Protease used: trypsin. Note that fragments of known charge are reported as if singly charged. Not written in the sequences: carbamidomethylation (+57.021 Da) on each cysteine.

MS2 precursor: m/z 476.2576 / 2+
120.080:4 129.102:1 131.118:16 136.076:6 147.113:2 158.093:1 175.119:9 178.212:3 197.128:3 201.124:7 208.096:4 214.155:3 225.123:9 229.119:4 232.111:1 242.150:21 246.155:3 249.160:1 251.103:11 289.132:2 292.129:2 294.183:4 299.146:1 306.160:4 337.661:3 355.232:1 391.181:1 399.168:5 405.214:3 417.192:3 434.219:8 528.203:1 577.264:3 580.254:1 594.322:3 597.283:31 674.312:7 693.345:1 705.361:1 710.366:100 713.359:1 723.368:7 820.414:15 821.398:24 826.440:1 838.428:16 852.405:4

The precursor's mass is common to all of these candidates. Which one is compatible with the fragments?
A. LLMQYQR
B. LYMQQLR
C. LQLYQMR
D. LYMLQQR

LQLYQMR, candidate C.

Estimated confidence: 0.99
Labelled peaks:
y1 +R: 175.119
y2 +M: 306.160
y3 +Q: 434.219
y4 +Y: 597.283
y4^2: 299.146
y5 +L: 710.366
y6 +Q: 838.428
b2 +LQ: 242.150
b3 +L: 355.232
y1-NH3: 158.093
y2-NH3: 289.132
y3-NH3: 417.192
y4-NH3: 580.254
y5-NH3: 693.345
y6-NH3: 821.398
b2-NH3: 225.123
a2: 214.155
internal YQ: 292.129
internal QLY: 405.214
immonium Y: 136.076